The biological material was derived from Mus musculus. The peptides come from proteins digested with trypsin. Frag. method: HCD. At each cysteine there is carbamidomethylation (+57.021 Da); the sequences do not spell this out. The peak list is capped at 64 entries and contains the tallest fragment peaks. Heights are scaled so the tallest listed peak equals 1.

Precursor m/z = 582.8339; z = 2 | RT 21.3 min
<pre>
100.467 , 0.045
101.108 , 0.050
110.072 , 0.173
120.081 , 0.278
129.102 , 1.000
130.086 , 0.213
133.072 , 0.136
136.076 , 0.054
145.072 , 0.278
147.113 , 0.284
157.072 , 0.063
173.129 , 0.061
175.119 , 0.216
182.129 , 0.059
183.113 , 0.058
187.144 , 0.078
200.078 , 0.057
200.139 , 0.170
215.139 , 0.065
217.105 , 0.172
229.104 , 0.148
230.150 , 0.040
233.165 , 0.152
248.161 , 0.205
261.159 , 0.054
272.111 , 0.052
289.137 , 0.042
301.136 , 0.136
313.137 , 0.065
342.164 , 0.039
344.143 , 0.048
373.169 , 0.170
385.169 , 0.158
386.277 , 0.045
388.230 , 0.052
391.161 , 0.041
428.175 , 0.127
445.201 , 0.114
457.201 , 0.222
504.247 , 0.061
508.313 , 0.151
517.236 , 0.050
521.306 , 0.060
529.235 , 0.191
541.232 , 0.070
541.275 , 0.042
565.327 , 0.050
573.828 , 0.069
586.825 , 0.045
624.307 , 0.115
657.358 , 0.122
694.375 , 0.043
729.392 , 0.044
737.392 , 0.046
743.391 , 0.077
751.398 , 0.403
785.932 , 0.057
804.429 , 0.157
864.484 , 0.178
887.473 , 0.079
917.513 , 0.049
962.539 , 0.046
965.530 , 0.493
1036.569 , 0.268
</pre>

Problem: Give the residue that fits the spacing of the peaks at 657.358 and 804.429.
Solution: For a gap of 147.071, the match is phenylalanine (F), with residue mass 147.068.

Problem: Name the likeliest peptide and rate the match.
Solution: KATIGADFLTK, 99%

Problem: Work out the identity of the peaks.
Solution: 101.108 = a1+, 120.081 = imm F, 129.102 = y1-H2O+, 130.086 = y1-NH3+, 147.113 = y1+, 182.129 = b2-H2O+, 183.113 = b2-NH3+, 200.139 = b2+, 230.150 = y2-H2O+, 248.161 = y2+, 391.161 = GADF internal, 508.313 = y4+, 573.828 = p-H2O++, 657.358 = b7+, 694.375 = y6+, 751.398 = y7+, 804.429 = b8+, 864.484 = y8+, 917.513 = b9+, 965.530 = y9+, 1036.569 = y10+

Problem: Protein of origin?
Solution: Ras-related protein Rab-7a (Rab7a, P51150), residues 38 to 48.